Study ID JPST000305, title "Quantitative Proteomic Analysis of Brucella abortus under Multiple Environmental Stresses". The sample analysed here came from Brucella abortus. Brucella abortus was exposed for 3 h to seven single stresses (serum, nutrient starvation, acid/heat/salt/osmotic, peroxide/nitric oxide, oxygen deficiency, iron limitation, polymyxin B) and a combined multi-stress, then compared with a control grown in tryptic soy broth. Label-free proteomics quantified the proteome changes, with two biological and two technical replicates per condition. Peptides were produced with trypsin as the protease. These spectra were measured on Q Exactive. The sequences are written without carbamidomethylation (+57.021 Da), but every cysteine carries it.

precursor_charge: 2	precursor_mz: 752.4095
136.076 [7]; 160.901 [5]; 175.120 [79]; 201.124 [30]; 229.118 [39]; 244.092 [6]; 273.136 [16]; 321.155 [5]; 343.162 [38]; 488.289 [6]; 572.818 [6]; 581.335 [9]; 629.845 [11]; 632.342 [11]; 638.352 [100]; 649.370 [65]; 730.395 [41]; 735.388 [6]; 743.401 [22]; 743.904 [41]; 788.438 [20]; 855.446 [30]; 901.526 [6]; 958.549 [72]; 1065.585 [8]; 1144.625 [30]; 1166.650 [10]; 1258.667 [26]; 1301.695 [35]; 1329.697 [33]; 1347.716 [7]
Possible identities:
- VENWGLRPLTYR 0.99
Mods: none; Chemical formula: C69H106N20O18; Error: +3.4 ppm; Bond coverage: 7 of 11; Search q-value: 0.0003; Organism: Brucella abortus; Measured neutral mass: 1502.804 Da; Residues the ladder does not order: V1-E2, G5-R7, P8-L9
Annotated peaks:
y1 +R	175.120
y5	649.370
y8++ +GLR	488.289
y9++ +W	581.335
y10++ +N	638.352
b2 +VE	229.118
b3 +N	343.162
b7	855.446
b9 +PL	1065.585
b10 +T	1166.650
b11 +Y	1329.697
y2-NH3	321.155
y5-NH3	632.342
y6-NH3	788.438
y7-NH3	901.526
y8-NH3	958.549
y9-NH3	1144.625
y9-NH3++	572.818
y10-NH3	1258.667
y10-NH3++	629.845
a2	201.124
a11	1301.695
precursor-H2O++	743.401
precursor-NH3++	743.904
int(EN)	244.092
imm Y	136.076